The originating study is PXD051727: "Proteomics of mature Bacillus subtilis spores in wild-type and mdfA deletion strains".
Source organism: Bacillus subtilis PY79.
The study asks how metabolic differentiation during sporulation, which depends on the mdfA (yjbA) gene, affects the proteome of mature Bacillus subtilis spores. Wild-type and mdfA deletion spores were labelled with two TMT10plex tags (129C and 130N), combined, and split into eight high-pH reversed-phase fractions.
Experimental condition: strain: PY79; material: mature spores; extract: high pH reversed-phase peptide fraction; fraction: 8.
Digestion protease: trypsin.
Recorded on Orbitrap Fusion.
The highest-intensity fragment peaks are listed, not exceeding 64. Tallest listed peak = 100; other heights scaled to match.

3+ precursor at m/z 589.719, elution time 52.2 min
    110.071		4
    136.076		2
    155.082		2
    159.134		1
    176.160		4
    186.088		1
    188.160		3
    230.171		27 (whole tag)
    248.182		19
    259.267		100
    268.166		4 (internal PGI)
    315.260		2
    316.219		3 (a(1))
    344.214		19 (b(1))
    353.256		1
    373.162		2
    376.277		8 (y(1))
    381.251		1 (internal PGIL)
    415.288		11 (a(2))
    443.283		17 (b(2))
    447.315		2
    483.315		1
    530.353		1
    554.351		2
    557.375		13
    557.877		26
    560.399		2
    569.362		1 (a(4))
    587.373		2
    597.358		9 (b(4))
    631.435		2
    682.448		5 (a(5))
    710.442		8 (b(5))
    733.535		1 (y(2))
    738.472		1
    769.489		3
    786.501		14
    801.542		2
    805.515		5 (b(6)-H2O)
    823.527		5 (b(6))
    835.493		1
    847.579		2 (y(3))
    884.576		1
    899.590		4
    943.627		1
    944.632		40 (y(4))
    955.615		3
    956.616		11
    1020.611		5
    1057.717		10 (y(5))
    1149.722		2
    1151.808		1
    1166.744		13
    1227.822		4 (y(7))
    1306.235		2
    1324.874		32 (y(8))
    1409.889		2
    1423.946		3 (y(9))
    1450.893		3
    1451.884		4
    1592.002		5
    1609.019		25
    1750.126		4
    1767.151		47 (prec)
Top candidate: [TMT6plex]-NVPGILPNK[TMT6plex]K[TMT6plex] - 0.99
Chemical formula: C73[13C]12H146N17[15N]3O19
Explained intensity: 47%
Bonds covered: 9 of 9
Protein match: Spore coat protein I (cotI, O34656)
Residues: 97-106
Peptide ends: one end was not made by the enzyme